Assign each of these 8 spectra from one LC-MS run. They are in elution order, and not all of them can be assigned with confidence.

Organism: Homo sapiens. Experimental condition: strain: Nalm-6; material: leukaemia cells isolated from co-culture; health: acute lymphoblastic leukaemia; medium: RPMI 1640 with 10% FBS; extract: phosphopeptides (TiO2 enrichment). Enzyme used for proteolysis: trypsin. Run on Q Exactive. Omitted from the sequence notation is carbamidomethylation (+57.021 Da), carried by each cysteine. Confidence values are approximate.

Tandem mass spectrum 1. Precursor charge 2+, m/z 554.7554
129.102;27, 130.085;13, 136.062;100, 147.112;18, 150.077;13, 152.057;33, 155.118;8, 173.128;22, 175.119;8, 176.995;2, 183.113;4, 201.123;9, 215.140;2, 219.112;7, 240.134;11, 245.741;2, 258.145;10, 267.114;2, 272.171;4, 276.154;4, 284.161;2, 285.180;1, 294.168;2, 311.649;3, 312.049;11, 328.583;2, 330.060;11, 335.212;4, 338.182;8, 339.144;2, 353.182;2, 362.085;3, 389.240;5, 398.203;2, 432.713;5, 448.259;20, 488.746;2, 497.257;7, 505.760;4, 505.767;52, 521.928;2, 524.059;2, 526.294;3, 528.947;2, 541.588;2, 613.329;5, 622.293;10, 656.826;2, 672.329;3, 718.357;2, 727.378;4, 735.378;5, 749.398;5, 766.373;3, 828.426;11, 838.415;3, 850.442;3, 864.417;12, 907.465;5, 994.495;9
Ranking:
1. S(ph)LTNSHLEK: 95%
Ion assignments:
ion	m/z
y1	147.112
y2	276.154
y3	389.240
y4	526.294
y5	613.329
y6	727.378
y7	828.426
y1-H2O	129.102
y1-NH3	130.085
y2-H2O	258.145
b2-H3PO4	183.113
b3-H3PO4	284.161
b4-H3PO4	398.203
b6-H3PO4	622.293
b6-H3PO4²⁺	311.649
b7-H3PO4	735.378
b8-H3PO4	864.417
b8-H3PO4²⁺	432.713
parent-H3PO4²⁺	505.767
SHL internal	338.182

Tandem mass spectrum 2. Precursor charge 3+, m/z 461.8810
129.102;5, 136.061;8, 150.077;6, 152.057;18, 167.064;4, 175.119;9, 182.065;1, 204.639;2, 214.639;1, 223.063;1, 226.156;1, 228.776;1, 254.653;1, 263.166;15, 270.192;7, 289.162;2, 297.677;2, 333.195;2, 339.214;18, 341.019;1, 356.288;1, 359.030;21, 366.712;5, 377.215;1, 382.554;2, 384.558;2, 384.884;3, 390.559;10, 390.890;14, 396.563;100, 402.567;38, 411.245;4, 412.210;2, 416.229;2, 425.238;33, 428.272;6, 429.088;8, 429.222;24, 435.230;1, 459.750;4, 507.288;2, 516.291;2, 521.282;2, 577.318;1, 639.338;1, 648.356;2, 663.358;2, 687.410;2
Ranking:
1. RLS(ph)PSAS(ph)PPRR: 98%
Ion assignments:
ion	m/z
y1	175.119
y3	428.272
y3²⁺	214.639
y4²⁺	263.166
b2	270.192
y3-NH3	411.245
y4-NH3²⁺	254.653
y6-H3PO4²⁺	333.195
y8-H3PO4²⁺	425.238
b3-H3PO4	339.214
parent-H3PO4³⁺	429.222

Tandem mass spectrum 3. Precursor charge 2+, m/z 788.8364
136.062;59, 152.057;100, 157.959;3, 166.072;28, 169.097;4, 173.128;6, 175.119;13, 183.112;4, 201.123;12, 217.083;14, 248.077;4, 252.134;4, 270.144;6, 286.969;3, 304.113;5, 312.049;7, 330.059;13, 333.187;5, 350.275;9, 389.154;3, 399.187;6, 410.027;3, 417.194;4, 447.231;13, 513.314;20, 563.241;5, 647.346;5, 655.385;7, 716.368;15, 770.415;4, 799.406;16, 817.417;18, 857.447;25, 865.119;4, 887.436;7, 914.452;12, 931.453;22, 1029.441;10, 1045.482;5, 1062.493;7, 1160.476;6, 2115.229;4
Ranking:
1. LSSEMNTS(ph)TVNSAR: 95%
Ion assignments:
ion	m/z
y1	175.119
y3	333.187
y4	447.231
y6	647.346
y9	1029.441
y10	1160.476
b2	201.123
b4	417.194
y7-H3PO4	716.368
y8-H3PO4	817.417
y9-H3PO4	931.453
y10-H3PO4	1062.493
b2-H2O	183.112
b3-H2O	270.144
b4-H2O	399.187
a2	173.128
SSE internal	304.113

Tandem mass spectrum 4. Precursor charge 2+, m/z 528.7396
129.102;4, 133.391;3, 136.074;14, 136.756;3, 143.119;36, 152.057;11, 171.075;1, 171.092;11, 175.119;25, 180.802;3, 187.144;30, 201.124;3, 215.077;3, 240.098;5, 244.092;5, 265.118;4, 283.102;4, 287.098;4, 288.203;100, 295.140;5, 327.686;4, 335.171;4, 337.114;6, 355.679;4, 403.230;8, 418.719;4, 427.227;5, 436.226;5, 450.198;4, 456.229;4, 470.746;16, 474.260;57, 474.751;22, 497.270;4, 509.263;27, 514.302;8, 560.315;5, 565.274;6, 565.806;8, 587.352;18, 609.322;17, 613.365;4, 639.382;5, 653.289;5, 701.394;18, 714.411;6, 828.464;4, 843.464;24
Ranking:
1. ST(ph)SNLADLR: 55%
2. S(ph)TSNLADLR: 30%
3. STS(ph)NLADLR: 10%
The peaks do not settle the modification site.
Ion assignments (top candidate):
ion	m/z
y1	175.119
y2	288.203
y3	403.230
y5	587.352
y6	701.394
b2-H3PO4	171.075

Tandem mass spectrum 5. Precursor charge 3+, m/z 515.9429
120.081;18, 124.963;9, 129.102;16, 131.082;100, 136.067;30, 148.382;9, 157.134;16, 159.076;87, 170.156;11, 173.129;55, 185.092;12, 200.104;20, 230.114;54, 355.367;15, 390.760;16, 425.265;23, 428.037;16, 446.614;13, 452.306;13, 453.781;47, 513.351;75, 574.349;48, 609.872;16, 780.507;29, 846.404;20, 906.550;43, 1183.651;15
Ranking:
1. SAAAGALGS(ph)PGLPLRK: 90%
Ion assignments:
ion	m/z
y4	513.351
y7	780.507
y7²⁺	390.760
b2	159.076
b3	230.114
y1-H2O	129.102
y8-H3PO4²⁺	425.265
y9-H3PO4	906.550
y9-H3PO4²⁺	453.781
y12-H3PO4²⁺	574.349
y13-H3PO4²⁺	609.872
a2	131.082
AAG internal	200.104

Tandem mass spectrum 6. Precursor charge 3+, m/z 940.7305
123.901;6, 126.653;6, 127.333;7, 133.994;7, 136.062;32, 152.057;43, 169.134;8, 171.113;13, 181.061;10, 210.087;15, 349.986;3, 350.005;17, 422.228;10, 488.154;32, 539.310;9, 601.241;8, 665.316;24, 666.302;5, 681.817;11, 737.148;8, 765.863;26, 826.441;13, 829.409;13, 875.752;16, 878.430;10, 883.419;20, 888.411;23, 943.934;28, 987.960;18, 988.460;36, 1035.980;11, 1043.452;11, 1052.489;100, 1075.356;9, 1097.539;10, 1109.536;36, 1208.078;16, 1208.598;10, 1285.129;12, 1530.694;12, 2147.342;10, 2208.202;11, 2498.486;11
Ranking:
1. S(ph)AS(ph)PTIEAQGTSPAHDNIAFQDSTSK: 85%
Ion assignments:
ion	m/z
y4	422.228
y6	665.316
y8	883.419
y12²⁺	681.817
y14	1530.694
y14²⁺	765.863
y17²⁺	888.411
y19²⁺	987.960
y20²⁺	1052.489
y23²⁺	1208.078
y18-NH3²⁺	943.934
y19²⁺ iso1	988.460

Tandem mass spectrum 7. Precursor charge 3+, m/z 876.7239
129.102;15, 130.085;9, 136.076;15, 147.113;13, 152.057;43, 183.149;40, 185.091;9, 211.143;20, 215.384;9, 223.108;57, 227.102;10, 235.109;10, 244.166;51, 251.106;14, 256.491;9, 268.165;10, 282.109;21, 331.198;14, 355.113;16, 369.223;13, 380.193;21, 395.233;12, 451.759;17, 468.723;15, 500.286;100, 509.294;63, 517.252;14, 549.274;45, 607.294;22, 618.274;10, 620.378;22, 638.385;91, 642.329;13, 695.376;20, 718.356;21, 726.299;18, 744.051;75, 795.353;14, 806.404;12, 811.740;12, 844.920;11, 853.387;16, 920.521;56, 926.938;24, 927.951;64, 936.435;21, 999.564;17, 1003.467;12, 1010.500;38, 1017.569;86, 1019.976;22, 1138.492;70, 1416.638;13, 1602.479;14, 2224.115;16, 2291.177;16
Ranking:
1. DS(ph)PLGPCRGESPPT(ph)PPGQPPISPK: 45%
2. DSPLGPCRGES(ph)PPT(ph)PPGQPPISPK: 35%
The peaks do not settle the modification site.
Ion assignments (top candidate):
ion	m/z
y1	147.113
y2	244.166
y3	331.198
y6	638.385
y9	920.521
y10	1017.569
y10²⁺	509.294
y1-H2O	129.102
y1-NH3	130.085
y6-H2O	620.378
y9-H2O²⁺	451.759
y10-H2O	999.564
y10-H2O²⁺	500.286
b3-H3PO4	282.109
b6-H3PO4	549.274
b11-H3PO4	1138.492
b12-H3PO4²⁺	618.274
PL-CO internal	183.149
SP internal	185.091
PL internal	211.143
PLG internal	268.165
PPGQ internal	380.193

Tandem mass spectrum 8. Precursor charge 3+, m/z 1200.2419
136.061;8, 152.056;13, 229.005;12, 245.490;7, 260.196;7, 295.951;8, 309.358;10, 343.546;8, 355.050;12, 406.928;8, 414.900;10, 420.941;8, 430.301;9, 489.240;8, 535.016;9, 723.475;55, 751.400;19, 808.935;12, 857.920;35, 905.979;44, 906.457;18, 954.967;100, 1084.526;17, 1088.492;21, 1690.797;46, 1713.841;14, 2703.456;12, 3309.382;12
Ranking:
1. EDKPPLAPSGGTEGPEQPPPPCPSQTGS(ph)PPVGLIK: 50%
2. EDKPPLAPSGGTEGPEQPPPPCPSQT(ph)GSPPVGLIK: 10%
The peaks do not settle the modification site.
Ion assignments (top candidate):
ion	m/z
y2	260.196
y4	430.301
y7	723.475
y16²⁺	857.920
y17²⁺	906.457
y18²⁺	954.967
b7	751.400
b17	1690.797
y16-H3PO4²⁺	808.935
y18-H3PO4²⁺	905.979